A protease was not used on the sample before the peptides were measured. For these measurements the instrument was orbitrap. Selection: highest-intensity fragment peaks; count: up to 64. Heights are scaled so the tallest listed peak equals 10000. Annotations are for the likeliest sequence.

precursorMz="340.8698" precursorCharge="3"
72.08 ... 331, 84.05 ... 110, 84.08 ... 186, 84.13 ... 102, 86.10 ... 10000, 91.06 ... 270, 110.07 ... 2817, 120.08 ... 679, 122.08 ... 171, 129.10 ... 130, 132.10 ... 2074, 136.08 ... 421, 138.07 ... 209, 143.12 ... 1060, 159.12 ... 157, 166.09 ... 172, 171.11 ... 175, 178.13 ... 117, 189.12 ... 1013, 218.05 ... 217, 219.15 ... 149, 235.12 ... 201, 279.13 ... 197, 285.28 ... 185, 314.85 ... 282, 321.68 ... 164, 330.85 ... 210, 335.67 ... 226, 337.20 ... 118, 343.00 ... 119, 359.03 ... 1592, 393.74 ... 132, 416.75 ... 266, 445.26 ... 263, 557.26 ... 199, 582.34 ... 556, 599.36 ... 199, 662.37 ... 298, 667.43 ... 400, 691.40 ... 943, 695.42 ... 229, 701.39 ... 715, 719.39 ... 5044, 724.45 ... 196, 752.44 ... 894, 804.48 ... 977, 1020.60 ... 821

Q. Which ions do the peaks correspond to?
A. 132.10 is y1 +L, 189.12 is y2 +G, 393.74 is y8^2, 235.12 is b2 +HP, 662.37 is b6, 719.39 is b7 +G, 416.75 is b8^2 +L, 445.26 is b9^2 +G, 171.11 is y2-H2O, 701.39 is b7-H2O, 691.40 is a7, 582.34 is PRIASG internal, 86.10 is imm(L/I), 110.07 is imm(H)

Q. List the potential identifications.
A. HPRIASGLGL
Probability correct: 99%